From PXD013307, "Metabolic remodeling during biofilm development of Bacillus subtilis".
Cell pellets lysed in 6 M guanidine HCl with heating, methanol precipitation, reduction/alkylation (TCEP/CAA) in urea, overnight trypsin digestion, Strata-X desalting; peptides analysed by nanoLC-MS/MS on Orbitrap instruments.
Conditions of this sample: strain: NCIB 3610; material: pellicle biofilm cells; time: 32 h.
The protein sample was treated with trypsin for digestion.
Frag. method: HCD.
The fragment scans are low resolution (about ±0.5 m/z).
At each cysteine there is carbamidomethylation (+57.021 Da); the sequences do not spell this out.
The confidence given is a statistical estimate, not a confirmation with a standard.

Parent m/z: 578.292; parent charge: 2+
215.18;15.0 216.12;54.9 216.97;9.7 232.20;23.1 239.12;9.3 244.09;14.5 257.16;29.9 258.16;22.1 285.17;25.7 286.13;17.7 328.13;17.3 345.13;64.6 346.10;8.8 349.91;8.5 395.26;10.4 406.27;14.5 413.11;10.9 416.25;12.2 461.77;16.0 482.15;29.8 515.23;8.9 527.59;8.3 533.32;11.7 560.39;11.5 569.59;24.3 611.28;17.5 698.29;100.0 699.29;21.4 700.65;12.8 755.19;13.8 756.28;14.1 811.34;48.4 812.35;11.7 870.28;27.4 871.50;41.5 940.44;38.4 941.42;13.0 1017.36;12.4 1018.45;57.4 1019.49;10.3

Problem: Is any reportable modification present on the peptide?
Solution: None.

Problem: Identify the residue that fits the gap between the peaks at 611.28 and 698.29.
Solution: A gap of 87.01 fits serine (S), residue mass 87.03.

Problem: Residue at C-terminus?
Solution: Arginine, written R.

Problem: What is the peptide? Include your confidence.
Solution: TNEISEHLGR
Confidence: confident, 99%
Competing matches: -

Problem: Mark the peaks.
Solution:
y2 232.20
y4 482.15
y5 611.28
y6 698.29
y6++ 349.91
y8 940.44
b2 216.12
b3-NH3 or y3-NH3 328.13
b3 or y3 345.13
y7++ or b7++ 406.27
y7 or b7 811.34
y6 iso1 699.29
y8 iso1 941.42

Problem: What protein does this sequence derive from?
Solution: Small ribosomal subunit biogenesis GTPase RsgA (rsgA, O34530), residues 192 to 201.

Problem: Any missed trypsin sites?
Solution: Zero.